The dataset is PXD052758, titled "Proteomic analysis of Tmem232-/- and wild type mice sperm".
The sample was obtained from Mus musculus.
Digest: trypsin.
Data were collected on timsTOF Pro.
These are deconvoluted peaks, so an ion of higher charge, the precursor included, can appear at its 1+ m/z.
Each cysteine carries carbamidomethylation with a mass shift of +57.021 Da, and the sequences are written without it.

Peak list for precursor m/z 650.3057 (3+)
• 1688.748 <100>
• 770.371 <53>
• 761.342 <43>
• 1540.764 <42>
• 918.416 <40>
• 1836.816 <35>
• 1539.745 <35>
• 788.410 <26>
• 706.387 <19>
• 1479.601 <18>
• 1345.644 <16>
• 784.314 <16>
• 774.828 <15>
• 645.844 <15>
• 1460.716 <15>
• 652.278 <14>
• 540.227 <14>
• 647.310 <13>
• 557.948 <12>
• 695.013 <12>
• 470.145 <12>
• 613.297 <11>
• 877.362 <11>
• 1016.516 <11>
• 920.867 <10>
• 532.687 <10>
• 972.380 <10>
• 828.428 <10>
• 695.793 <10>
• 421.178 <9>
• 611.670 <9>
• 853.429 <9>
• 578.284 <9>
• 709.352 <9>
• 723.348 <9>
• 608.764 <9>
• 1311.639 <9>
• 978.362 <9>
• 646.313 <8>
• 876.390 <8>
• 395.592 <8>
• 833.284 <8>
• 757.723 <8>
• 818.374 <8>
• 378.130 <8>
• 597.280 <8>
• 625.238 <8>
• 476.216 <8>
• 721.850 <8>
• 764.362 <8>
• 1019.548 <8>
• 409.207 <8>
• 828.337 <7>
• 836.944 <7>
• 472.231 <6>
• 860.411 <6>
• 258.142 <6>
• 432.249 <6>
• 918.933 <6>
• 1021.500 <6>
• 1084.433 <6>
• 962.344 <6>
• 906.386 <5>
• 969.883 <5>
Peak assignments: y8 at 706.387; y9 at 853.429; y10 at 1016.516; y13 at 1311.639; y17^2 at 918.416; b15 at 1688.748; y13-18^2 at 647.310; FDD internal at 378.130
Candidate: IFDDFGTHYFTSGSLGGK (90%)
Modifications: none | Elemental formula: C90H125N21O28 | Calculated mass: 1947.9003 Da | Error: -2.6 ppm | Share of listed intensity explained: 23% | Bonds covered: 6 of 17 | Protein: Complement component C6 (C6, E9Q6D8) | Taxon: Mus musculus | Observed mass: 1947.895 Da